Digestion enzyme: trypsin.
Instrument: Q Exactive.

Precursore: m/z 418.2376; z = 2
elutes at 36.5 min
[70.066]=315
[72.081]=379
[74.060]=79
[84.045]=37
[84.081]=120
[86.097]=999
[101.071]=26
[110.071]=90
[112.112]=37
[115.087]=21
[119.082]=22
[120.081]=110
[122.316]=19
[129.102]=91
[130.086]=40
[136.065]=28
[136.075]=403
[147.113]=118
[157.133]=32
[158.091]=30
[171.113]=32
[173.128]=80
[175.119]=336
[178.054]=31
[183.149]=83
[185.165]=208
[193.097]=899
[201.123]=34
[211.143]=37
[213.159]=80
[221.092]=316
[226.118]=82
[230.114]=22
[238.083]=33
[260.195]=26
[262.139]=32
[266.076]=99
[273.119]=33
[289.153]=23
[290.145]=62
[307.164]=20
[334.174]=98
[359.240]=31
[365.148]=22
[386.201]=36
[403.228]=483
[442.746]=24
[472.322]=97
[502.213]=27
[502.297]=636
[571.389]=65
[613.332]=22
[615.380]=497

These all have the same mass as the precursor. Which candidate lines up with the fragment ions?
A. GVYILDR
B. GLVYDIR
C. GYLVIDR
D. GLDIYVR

Answer: C
b and y ions with a match: 3 for A, 3 for B, 7 for C and 2 for D.

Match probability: 99%
Assigned peaks:
m/z 175.119: y1 +R
m/z 290.145: y2 +D
m/z 403.228: y3 +I
m/z 502.297: y4 +V
m/z 615.380: y5 +L
m/z 221.092: b2 +GY
m/z 334.174: b3 +L
m/z 158.091: y1-NH3
m/z 273.119: y2-NH3
m/z 386.201: y3-NH3
m/z 193.097: a2
m/z 185.165: int LV-CO
m/z 213.159: int LV
m/z 72.081: immonium V
m/z 86.097: immonium L/I
m/z 136.075: immonium Y